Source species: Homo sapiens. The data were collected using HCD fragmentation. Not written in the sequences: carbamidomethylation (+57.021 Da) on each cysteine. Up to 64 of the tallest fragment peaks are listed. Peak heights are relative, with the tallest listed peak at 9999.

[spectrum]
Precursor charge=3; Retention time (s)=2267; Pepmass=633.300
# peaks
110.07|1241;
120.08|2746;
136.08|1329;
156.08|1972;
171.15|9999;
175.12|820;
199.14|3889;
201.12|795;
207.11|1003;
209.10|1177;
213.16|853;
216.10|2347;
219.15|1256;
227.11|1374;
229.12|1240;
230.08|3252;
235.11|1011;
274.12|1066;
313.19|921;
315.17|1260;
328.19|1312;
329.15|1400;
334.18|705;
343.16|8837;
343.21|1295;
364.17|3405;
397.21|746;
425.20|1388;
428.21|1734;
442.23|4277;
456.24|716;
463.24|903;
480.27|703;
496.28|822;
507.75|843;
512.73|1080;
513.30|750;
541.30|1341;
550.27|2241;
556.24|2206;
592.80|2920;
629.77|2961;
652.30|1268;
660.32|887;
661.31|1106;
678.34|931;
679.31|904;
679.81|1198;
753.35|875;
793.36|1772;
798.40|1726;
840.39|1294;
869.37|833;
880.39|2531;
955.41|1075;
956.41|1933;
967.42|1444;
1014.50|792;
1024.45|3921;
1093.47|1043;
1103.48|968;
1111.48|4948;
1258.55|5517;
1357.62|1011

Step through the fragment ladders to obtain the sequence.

Precursor at m/z 633.300 and 3+, hence neutral mass 1896.878 Da.

Start at 19.018 (water plus a proton) and follow the y series from the C-terminus:
y1 156.08: +137.06 = H
y2 227.11: +71.03 = A
y3 364.17: +137.06 = H
y4 463.24: +99.07 = V
y5 550.27: +87.03 = S
y6 678.34: +128.07 = Q
y7 793.36: +115.02 = D
y8 880.39: +87.03 = S
y9 967.42: +87.03 = S
y10 1024.45: +57.03 = G
y11 1111.48: +87.03 = S
y12 1258.55: +147.07 = F
y13 1357.62: +99.07 = V
Delta (MH+ - last y): 540.27 = a gap of unknown composition

We read the b series from the N-terminus, starting from a proton (1.007):
b2 199.14: +198.13 = possibly V + V
b3 313.19: +114.05 = N
b4 428.21: +115.02 = D
b5 541.30: +113.09 = L/I

Sequence with mass gaps: (198.13 Da)NDLVFSGSSDQSVHAH. Mass does not tell L from I, so L stands for either.

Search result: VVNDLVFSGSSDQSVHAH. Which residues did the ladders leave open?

The gap of 198.13 is VV, calculated 198.137.
Its calculated mass is 1896.897 Da, and the precursor gives 1896.878.

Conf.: 0.90
Labelled peaks: {"171.15": "a2+", "343.16": "int(NDL)", "1258.55": "y12+", "1111.48": "y11+", "442.23": "int(VNDL)", "1024.45": "y10+", "199.14": "b2+", "364.17": "y3+", "230.08": "int(ND)", "629.77": "y12++", "120.08": "Imm-F", "880.39": "y8+", "216.10": "int(QS)", "550.27": "y5+", "556.24": "y11++", "156.08": "y1+", "793.36": "y7+", "428.21": "b4+", "967.42": "y9+", "329.15": "int(VND)", "227.11": "y2+", "541.30": "b5+", "328.19": "int(DLV)", "315.17": "int(QSV)", "110.07": "Imm-H", "229.12": "int(DL)", "209.10": "y2-H2O+", "661.31": "y6-NH3+", "512.73": "y10++", "1093.47": "y11-H2O+", "235.11": "int(FS)", "1357.62": "y13+", "207.11": "int(FS-CO)", "678.34": "y6+", "313.19": "b3+", "679.31": "y13++", "463.24": "y4+", "660.32": "y6-H2O+", "213.16": "int(LV)", "201.12": "int(DL-CO)", "513.30": "a5+", "334.18": "int(VFS)"}